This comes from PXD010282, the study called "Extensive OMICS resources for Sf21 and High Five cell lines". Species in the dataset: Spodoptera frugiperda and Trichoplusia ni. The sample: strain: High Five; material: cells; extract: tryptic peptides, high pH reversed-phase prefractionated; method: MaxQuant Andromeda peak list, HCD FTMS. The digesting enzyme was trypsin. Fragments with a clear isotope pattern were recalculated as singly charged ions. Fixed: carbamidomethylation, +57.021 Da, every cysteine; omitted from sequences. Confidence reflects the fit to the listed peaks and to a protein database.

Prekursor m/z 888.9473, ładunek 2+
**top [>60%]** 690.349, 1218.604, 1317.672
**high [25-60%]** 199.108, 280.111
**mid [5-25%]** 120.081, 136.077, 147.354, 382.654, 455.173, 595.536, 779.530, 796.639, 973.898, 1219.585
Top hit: TPNFVDSLNVGLSGNSR
Reliability: probable
Mods: none
Molecular formula: C75H121N23O27
Calculated monoisotopic mass: 1775.8802 Da
Error: -0.1 ppm
Matched intensity: 60%
Cleavages seen: 4 of 16
From protein: T-cell immunomodulatory protein (LOC113504624, A0A7E5WQ04)
Residues: 493-509
Organism: Trichoplusia ni
Precursor neutral mass: 1775.880 Da
Peak assignments: 1218.604 = y12+, 690.349 = y7+, 1317.672 = y13+, 199.108 = b2+, 120.081 = immonium F